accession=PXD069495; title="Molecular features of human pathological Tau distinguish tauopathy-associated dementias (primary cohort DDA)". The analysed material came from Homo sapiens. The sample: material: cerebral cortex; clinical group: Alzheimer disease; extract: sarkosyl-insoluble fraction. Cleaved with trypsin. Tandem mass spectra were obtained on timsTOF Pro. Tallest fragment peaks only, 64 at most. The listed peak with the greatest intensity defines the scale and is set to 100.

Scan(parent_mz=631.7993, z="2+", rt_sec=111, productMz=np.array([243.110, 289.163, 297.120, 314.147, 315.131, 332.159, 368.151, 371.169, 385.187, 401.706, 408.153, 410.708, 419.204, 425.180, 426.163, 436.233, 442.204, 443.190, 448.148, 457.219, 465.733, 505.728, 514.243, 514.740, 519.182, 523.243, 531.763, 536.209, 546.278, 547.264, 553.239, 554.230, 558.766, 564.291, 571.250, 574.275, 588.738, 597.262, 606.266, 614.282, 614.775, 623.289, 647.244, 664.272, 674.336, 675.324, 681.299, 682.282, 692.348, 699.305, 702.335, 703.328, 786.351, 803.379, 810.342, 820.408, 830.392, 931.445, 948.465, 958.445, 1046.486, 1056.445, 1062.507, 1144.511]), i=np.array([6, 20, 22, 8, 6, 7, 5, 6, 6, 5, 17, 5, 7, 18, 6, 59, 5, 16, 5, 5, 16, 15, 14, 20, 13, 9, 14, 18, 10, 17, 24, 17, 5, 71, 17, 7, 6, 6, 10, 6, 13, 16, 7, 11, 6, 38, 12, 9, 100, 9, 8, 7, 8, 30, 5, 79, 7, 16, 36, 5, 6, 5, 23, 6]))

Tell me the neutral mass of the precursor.
Applying (m/z − 1.00728) × 2 yields 1261.584 Da.

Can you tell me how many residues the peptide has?
10 residues long.

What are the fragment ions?
289.163 y2 +NR | 436.233 y3 +F | 564.291 y4 +Q | 692.348 y5 +Q | 820.408 y6 +Q | 410.708 y6^2+ | 948.465 y7 +Q | 1062.507 y8 +N | 531.763 y8^2+ | 315.131 b3 +EAN | 443.190 b4 +Q | 571.250 b5 +Q | 699.305 b6 +Q | 419.204 y3-NH3 | 546.278 y4-H2O | 547.264 y4-NH3 | 675.324 y5-NH3 | 803.379 y6-NH3 | 931.445 y7-NH3 | 523.243 y8-NH3^2+ | 558.766 y9-NH3^2+ | 297.120 b3-H2O | 425.180 b4-H2O | 426.163 b4-NH3 | 553.239 b5-H2O | 554.230 b5-NH3 | 681.299 b6-H2O | 682.282 b6-NH3 | 810.342 b7-NH3 | 623.289 precursor-NH3^2+ | 243.110 internal-NQ | 314.147 internal-ANQ | 371.169 internal-NQQ | 385.187 internal-QQQ | 442.204 internal-ANQQ

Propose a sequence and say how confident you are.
{"EANQQQQFNR": 0.99}

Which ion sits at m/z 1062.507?
m/z 1062.507 is due to y8, that is, the last 8 residues (NQQQQFNR), charge 1+.

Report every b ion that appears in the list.
b3, b4, b5 and b6.

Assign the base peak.
Ion y5 is the peak at m/z 692.348: the last 5 residues (QQFNR), charge 1+.

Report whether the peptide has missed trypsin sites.
None present.